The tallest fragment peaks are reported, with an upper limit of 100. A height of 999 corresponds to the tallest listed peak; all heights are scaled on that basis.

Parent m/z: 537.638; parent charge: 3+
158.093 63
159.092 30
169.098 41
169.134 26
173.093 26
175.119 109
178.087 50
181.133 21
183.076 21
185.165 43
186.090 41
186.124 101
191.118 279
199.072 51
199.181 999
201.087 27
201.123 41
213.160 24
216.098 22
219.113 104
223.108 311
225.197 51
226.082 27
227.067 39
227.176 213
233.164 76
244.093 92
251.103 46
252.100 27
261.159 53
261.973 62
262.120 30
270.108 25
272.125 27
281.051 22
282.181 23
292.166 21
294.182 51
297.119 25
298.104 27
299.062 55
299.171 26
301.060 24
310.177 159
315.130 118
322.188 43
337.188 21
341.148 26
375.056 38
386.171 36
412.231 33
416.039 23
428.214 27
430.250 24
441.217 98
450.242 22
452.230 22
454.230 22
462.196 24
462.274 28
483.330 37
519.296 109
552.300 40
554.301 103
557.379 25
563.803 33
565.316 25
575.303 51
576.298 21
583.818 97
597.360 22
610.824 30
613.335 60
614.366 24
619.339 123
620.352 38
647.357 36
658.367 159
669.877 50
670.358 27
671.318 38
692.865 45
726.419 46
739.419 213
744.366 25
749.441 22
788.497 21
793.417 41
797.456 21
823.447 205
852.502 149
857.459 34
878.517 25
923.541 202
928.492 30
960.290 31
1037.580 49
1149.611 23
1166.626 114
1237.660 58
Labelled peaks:
ion	m/z
y2	310.177
y3	441.217
y4	554.301
y5	739.419
y6	852.502
y7	923.541
y7^2+	462.274
y8	1037.580
y8^2+	519.296
y9	1166.626
y9^2+	583.818
y10	1237.660
y10^2+	619.339
y11^2+	692.865
b2	227.176
y2-H2O	292.166
y9-NH3^2+	575.303
y10-NH3^2+	610.824
b6-H2O	670.358
a2	199.181
internal-AE-CO	173.093
internal-AE-H2O	183.076
internal-FA-CO	191.118
internal-AE	201.087
internal-EN-CO	216.098
internal-FA	219.113
internal-EN-H2O	226.082
internal-IF-CO	233.164
internal-EN	244.093
internal-IF	261.159
internal-AEN-H2O	297.119
internal-NAI	299.171
internal-AEN	315.130
internal-AENA	386.171
internal-ENAI	428.214
internal-K(+57.02)LM	430.250
internal-FAEN	462.196
internal-AIK(+57.02)L	483.330
Best candidate: LIFAENAIK(+57.02)LMYK
Certainty: very likely, 90%
Chemical formula: C76H123N17O19S
Theoretical neutral mass: 1609.8902 Da
Cleavages seen: 10 of 12
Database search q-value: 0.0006
Neutral mass: 1609.892 Da

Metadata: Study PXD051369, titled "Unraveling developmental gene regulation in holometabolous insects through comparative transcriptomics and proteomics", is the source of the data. Species of origin: Bombyx mori. Sample details: material: whole animal; time: egg, freshly laid (white); stage: egg. The peptides come from proteins digested with trypsin. Precursors were fragmented using HCD; instrument: Orbitrap Exploris 480.